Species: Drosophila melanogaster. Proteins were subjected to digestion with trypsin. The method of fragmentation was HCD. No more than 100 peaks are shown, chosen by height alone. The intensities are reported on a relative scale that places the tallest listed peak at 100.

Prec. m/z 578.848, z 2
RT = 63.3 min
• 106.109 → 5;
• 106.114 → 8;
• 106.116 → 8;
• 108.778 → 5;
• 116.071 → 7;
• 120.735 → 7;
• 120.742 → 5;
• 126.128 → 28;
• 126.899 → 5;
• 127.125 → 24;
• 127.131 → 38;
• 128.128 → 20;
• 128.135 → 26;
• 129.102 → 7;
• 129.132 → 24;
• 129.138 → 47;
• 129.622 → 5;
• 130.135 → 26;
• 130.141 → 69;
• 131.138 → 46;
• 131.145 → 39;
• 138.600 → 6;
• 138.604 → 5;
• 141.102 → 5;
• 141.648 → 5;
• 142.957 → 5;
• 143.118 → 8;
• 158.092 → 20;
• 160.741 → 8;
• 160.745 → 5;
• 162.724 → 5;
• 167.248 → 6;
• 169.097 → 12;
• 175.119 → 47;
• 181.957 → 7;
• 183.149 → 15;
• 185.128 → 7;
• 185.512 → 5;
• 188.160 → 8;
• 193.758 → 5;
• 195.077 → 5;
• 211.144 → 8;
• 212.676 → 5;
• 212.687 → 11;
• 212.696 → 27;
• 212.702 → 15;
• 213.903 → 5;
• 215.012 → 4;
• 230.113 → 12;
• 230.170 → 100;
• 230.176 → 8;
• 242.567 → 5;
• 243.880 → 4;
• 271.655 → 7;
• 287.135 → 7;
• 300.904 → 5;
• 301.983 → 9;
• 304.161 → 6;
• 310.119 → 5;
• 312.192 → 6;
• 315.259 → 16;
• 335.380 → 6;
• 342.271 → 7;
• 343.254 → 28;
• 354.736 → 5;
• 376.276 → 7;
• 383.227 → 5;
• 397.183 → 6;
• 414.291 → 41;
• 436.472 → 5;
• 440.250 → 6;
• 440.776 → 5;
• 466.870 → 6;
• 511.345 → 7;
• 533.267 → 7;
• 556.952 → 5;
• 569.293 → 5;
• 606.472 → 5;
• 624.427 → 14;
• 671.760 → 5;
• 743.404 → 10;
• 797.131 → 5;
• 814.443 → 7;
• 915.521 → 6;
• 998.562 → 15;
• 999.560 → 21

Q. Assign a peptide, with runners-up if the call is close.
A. [TMT6plex]-IAPITQER 98%

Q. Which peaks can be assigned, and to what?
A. 175.12: y1 | 304.16: y2 | 533.27: y4 | 743.40: y6 | 814.44: y7 | 343.25: b1 | 414.29: b2 | 511.35: b3 | 624.43: b4 | 158.09: y1-NH3 | 287.14: y2-NH3 | 315.26: a1 | 312.19: internal-PIT | 383.23: internal-APIT | 440.25: internal-PITQ | 569.29: internal-PITQE | 230.17: tag ion | 126.13: reporter ion | 127.13: reporter ion | 127.13: reporter ion | 128.13: reporter ion | 128.14: reporter ion | 129.13: reporter ion | 129.14: reporter ion | 130.14: reporter ion | 130.14: reporter ion | 131.14: reporter ion | 131.15: reporter ion

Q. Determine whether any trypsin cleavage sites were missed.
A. No, none.